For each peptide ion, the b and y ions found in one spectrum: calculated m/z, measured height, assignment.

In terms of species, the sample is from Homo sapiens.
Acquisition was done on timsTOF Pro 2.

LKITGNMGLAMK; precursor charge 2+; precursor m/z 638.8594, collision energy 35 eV
[242.186,188] b2; [278.153,241] y2; [349.190,362] y3; [355.270,329] b3
[456.318,335] b4; [462.274,295] y4; [519.296,422] y5; [650.336,382] y6
[764.379,181] y7; [815.444,295] b8; [821.401,80] y8; [922.448,456] y9
[928.528,201] b9; [1035.533,999] y10; [1130.606,94] b11

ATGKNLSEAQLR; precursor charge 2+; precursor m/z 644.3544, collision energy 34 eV
[472.251,656] b5; [487.299,999] y4; [585.336,567] b6; [616.341,969] y5
[703.373,954] y6; [801.410,343] b8; [816.457,418] y7; [930.500,418] y8
[1000.506,343] b10; [1058.595,671] y9; [1115.617,358] y10; [1216.664,164] y11

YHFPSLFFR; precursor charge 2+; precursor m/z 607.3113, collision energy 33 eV
[301.130,456] b2; [448.198,999] b3; [582.340,161] y4; [669.372,271] y5
[766.425,920] y6; [913.493,657] y7

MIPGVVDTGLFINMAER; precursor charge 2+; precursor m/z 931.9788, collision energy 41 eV
[342.185,118] b3; [375.199,329] y3; [498.274,623] b5; [506.239,129] y4
[597.343,411] b6; [620.282,588] y5; [712.370,129] b7; [733.366,823] y6
[870.439,423] b9; [880.435,341] y7; [983.523,329] b10; [993.519,118] y8
[1050.540,576] y9; [1151.588,259] y10; [1243.676,470] b12; [1266.615,458] y11
[1365.683,999] y12; [1618.826,388] y15

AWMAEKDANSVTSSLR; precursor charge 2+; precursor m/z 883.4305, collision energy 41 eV
[258.124,999] b2; [288.203,412] y2; [389.164,571] b3; [460.201,166] b4
[462.267,420] y4; [563.315,159] y5; [589.244,341] b5; [662.383,198] y6
[717.339,214] b6; [749.415,365] y7; [832.366,95] b7; [863.458,214] y8
[934.495,666] y9; [1017.446,159] b9; [1049.522,428] y10; [1177.617,238] y11
[1304.594,254] b12; [1306.660,325] y12; [1377.697,301] y13; [1508.737,190] y14

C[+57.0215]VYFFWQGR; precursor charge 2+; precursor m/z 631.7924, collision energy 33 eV
[232.140,389] y2; [260.106,938] b2; [360.199,427] y3; [423.170,503] b3
[546.278,328] y4; [693.347,259] y5; [840.415,336] y6; [1003.478,999] y7

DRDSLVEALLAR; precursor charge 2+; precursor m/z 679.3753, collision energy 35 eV
[672.404,642] y6; [771.472,262] y7; [815.389,999] b7; [886.427,262] b8
[999.511,809] b9; [1183.632,238] b11

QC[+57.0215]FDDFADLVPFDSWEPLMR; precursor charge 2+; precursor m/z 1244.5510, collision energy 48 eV
[516.296,999] y4; [1033.477,178] y8; [1112.435,178] b9; [1211.504,642] b10
[1277.598,464] y10; [1376.667,410] y11; [1489.751,410] y12; [1675.815,446] y14